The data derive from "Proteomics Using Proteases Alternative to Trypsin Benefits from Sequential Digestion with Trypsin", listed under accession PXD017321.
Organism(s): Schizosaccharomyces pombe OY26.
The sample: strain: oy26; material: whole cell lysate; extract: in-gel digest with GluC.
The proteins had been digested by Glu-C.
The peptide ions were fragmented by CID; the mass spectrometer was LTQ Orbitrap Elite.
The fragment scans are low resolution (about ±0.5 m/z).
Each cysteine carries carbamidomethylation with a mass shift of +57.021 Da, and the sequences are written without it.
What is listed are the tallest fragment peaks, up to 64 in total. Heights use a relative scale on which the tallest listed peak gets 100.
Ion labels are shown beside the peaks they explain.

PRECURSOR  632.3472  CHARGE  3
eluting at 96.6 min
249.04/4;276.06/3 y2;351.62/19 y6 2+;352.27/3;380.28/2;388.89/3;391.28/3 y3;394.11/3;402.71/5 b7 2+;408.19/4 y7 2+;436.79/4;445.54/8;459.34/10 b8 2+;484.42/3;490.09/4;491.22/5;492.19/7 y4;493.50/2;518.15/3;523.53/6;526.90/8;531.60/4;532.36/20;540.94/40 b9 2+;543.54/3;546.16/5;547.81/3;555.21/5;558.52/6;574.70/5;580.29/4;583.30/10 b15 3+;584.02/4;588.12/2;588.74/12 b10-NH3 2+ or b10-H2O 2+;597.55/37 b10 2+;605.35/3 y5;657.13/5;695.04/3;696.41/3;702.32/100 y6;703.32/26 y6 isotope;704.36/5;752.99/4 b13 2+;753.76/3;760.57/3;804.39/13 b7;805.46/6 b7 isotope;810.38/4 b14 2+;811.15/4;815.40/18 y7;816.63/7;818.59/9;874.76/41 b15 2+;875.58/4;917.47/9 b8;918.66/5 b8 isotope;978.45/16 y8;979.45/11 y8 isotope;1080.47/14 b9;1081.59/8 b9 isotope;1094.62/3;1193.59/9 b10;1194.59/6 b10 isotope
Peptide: SRIVSNFLYIPLTDKE
Match probability: 0.99
Chemical formula: C87H139N21O26
Calculated monoisotopic mass: 1894.0200 Da
Mass error: -0.1 ppm
Backbone bonds with an ion: 9 of 15
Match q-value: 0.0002
Protein match: Uncharacterized oxidoreductase C8E4.04 (SPBC8E4.04, O42888)
Organism: Schizosaccharomyces pombe
Observed mass: 1894.020 Da